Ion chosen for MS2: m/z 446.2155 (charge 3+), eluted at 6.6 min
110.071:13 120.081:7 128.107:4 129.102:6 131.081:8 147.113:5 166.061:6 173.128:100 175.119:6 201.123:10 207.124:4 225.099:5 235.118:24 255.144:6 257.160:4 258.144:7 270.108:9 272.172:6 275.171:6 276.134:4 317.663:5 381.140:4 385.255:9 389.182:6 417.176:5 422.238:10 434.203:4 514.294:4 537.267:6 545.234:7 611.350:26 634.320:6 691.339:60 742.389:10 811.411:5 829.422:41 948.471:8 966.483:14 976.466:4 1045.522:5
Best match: ASDPHSMPELPR
Certainty: confident
Mods: none | Molecular formula: C56H89N17O19S | Share of listed intensity explained: 34% | Observed mass: 1335.625 Da
Assignments: y7 at 829.422 | y5 at 611.350 | y8 at 966.483 | immonium H at 110.071 | y6 at 742.389 | y3 at 385.255 | y8-H2O at 948.471 | a2 at 131.081 | y2 at 272.172 | y2-NH3 at 255.144 | y1 at 175.119 | y9-H2O at 1045.522 | y7-H2O at 811.411 | y4 at 514.294

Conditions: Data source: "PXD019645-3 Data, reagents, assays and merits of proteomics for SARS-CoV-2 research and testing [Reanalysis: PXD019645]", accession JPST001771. Conditions of this sample: material: cells. Digestion protease: trypsin. The measurements were made on Orbitrap Fusion Lumos.